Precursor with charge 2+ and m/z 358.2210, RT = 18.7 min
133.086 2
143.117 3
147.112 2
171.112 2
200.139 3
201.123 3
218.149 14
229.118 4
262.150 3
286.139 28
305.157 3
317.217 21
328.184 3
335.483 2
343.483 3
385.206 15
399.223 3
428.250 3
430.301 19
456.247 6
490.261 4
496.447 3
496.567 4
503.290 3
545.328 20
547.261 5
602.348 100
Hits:
* LGDIVAK, 0.99
Calculated monoisotopic mass: 714.4276 Da
Mass error: -0.2 ppm
Bonds covered: 6 of 6
Source protein: WD40 repeat protein (SS50377_18663, V6LM86)
Order not fixed by the main ion series: none
Annotated peaks: 143.117 is a2, 147.112 is y1, 171.112 is b2, 200.139 is y2-H2O, 201.123 is y2-NH3, 218.149 is y2, 229.118 is internal DI, 286.139 is b3, 317.217 is y3, 328.184 is internal DIV, 385.206 is internal GDIV, 399.223 is b4, 430.301 is y4, 545.328 is y5, 602.348 is y6

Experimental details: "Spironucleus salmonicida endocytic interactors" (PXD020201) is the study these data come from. The sample was obtained from Spironucleus salmonicida. Experimental condition: extract: native anti-HA co-immunoprecipitation eluate. The digestion used trypsin. The instrument in this experiment was Orbitrap Fusion Lumos.